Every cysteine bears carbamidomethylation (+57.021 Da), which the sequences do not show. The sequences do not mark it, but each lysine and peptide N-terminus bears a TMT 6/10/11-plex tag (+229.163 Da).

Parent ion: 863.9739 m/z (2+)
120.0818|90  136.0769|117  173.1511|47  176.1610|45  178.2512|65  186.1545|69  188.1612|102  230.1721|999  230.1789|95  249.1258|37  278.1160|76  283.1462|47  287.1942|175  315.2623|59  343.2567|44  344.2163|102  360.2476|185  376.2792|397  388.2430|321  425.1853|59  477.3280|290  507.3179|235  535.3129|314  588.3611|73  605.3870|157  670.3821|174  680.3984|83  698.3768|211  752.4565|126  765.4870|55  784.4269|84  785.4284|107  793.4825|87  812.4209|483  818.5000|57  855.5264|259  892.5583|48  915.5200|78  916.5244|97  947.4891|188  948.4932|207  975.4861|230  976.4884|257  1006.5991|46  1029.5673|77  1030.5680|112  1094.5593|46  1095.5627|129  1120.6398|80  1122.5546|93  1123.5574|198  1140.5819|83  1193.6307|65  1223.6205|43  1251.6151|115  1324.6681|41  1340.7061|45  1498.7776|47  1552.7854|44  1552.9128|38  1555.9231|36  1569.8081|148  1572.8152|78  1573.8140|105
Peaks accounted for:
immonium F	120.08
immonium Y	136.08
intact tag	230.17
int. TF	249.13
int. YN	278.12
b1	287.19
a2	360.25
y1	376.28
b2	388.24
int. FYN	425.19
y2	477.33
a3	507.32
b3	535.31
y3-17	588.36
y3	605.39
a4	670.38
b4	698.38
y4	752.46
a5	784.43
b5	812.42
y5	915.52
a6	947.49
a6 M+1	948.49
b6	975.49
b6 M+1	976.49
y6	1029.57
a7	1094.56
b7	1122.55
Peptide: GTFYNYFQTK
Assignment confidence: firm, 99%
PTMs: only the fixed ones | Molecular formula: C77[13C]8H121N15[15N]2O21 | Precursor mass error: +11.6 ppm | Matched intensity: 66% | Source protein: Transcriptional regulator, TetR family (Dhaf_4242, B8FUH9) | Observed mass: 1725.933 Da | Order not shown by the fragments: none

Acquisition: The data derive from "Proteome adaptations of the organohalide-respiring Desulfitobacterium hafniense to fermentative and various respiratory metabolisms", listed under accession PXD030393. The sample under study is from Desulfitobacterium hafniense DCB-2. Sample conditions: strain: DCB-2; material: cells; extract: OFF-Gel peptide fraction; fraction: 12. Digestion: trypsin. Which instrument and fragmentation? Orbitrap Fusion Lumos and HCD.